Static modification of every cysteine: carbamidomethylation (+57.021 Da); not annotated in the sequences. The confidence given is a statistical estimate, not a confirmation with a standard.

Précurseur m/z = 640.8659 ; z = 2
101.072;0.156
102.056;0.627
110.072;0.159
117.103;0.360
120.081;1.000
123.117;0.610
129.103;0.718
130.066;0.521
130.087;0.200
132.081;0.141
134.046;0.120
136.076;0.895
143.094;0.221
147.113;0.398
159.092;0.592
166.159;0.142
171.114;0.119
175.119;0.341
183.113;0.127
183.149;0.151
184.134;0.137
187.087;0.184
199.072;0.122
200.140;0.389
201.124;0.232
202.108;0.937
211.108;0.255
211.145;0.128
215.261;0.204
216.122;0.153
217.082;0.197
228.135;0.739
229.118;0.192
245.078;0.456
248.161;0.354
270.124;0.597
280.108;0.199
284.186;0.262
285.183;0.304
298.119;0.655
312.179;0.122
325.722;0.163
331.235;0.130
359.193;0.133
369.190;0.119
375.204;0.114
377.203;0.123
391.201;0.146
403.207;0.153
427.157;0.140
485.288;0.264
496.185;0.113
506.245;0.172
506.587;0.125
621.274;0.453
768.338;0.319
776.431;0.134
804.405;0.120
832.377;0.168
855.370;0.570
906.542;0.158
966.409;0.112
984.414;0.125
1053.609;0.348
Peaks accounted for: y1 (147.11); y3 (331.24); y8 (906.54); y9 (1053.61); b2 (228.14); b3 (375.20); y1-H2O (129.10); y1-NH3 (130.09); y2-NH3 (201.12); b2-NH3 (211.11); a2 (200.14); imm. Q (101.07); imm. E (102.06); imm. F (120.08); imm. Y (136.08)
Proposed peptide: VQFYEGIILAK
Probability correct: 90%
Formula: C62H97N13O16 | Precursor mass error: -0.3 ppm | Share of listed intensity explained: 34% | Cleavages seen: 4 of 10 | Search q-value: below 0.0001 | Protein match: Large ribosomal subunit protein bL19c (rpl19, D1J767) | Location: 53-63 | Organism: Ectocarpus siliculosus | Precursor neutral mass: 1279.717 Da | Order not fixed by the main ion series: V1-Q2, Y4-I8, L9-A10

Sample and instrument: Biological source: Ectocarpus siliculosus. Experimental condition: strain: Ec32; material: histones from isolated nuclei; extract: acid-extracted histones, SDS-PAGE gel band, protease digest. Digestion was done with trypsin. Note that the data were acquired on Q Exactive HF-X with HCD fragmentation.